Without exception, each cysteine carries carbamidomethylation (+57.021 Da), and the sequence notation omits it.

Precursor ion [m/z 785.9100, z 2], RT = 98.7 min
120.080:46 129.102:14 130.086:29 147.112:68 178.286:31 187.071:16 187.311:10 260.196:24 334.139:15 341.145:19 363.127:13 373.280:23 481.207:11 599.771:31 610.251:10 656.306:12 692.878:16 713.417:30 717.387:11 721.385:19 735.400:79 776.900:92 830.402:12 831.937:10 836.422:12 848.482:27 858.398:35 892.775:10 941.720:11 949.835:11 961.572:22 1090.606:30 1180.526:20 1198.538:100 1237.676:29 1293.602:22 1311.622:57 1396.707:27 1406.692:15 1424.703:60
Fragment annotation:
- 1198.538: b_10
- 776.900: prec-H2O++
- 735.400: y_6
- 147.112: y_1
- 1424.703: b_12
- 1311.622: b_11
- 120.080: imm(F)
- 1090.606: y_9
- 1237.676: y_10
- 130.086: y_1-NH3
- 1396.707: a_12
- 848.482: y_7
- 260.196: y_2
- 373.280: y_3
- 961.572: y_8
- 1293.602: b_11-H2O
- 1180.526: b_10-H2O
- 721.385: y_12++
- 187.071: b_2
- 692.878: y_11++
- 334.139: b_3
- 1406.692: b_12-H2O
- 129.102: y_1-H2O
- 363.127: internal PQD[Cation:Na]
- 836.422: b_7
- 717.387: y_6-H2O
- 481.207: b_4
- 610.251: b_5
Top hit: EGFFELIPQDLIK with a sodium ion in place of a proton (+21.982 Da) (unlocalised)
ID confidence: fairly confident, 90%
Species: Homo sapiens; Observed mass: 1569.805 Da

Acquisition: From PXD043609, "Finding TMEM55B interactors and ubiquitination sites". The sample under study is from Homo sapiens. Sample details: strain: U2OS; material: cells; genotype: overexpression of TMEM55B-GFP; extract: GFP immunoprecipitation, gel bands. The protease used was trypsin. The peptide ions were fragmented by HCD; the mass spectrometer was Orbitrap Fusion Lumos.